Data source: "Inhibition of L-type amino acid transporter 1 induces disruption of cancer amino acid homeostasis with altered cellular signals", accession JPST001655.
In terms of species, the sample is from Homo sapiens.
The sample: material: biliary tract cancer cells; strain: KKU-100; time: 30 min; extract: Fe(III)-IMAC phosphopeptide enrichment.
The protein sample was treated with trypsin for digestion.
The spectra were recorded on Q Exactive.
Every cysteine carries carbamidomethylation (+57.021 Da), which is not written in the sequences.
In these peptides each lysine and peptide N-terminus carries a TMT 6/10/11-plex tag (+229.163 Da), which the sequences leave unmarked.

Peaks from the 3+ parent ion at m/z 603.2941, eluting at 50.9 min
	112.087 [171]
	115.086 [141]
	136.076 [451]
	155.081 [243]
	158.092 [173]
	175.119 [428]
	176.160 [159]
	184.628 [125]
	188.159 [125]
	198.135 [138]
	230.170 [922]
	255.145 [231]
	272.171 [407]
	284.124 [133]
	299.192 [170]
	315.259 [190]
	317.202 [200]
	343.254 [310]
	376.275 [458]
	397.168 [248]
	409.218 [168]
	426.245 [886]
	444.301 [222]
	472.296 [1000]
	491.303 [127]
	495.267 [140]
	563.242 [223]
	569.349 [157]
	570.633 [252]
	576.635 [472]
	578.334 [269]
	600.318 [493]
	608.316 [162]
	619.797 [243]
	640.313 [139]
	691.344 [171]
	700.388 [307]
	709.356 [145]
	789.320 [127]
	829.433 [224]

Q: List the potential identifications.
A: LEPMETERS[+79.9663]PGPR - firm

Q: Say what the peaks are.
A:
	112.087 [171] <R-NH3 immonium>
	115.086 [141] <?>
	136.076 [451] <?>
	155.081 [243] <PG internal>
	158.092 [173] <y1-NH3>
	175.119 [428] <y1>
	176.160 [159] <?>
	184.628 [125] <?>
	188.159 [125] <?>
	198.135 [138] <?>
	230.170 [922] <cleaved tag>
	255.145 [231] <y2-NH3>
	272.171 [407] <y2>
	284.124 [133] <?>
	299.192 [170] <?>
	315.259 [190] <a1>
	317.202 [200] <?>
	343.254 [310] <b1>
	376.275 [458] <?>
	397.168 [248] <?>
	409.218 [168] <y4-NH3>
	426.245 [886] <y4>
	444.301 [222] <a2>
	472.296 [1000] <b2>
	491.303 [127] <?>
	495.267 [140] <y5-H3PO4>
	563.242 [223] <?>
	569.349 [157] <b3>
	570.633 [252] <prec-H3PO4+++>
	576.635 [472] <?>
	578.334 [269] <?>
	600.318 [493] <?>
	608.316 [162] <b8++>
	619.797 [243] <y11-H3PO4++>
	640.313 [139] <?>
	691.344 [171] <?>
	700.388 [307] <b4>
	709.356 [145] <?>
	789.320 [127] <?>
	829.433 [224] <b5>

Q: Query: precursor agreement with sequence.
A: From the calculated m/z, 603.2919, an error of +3.7 ppm follows.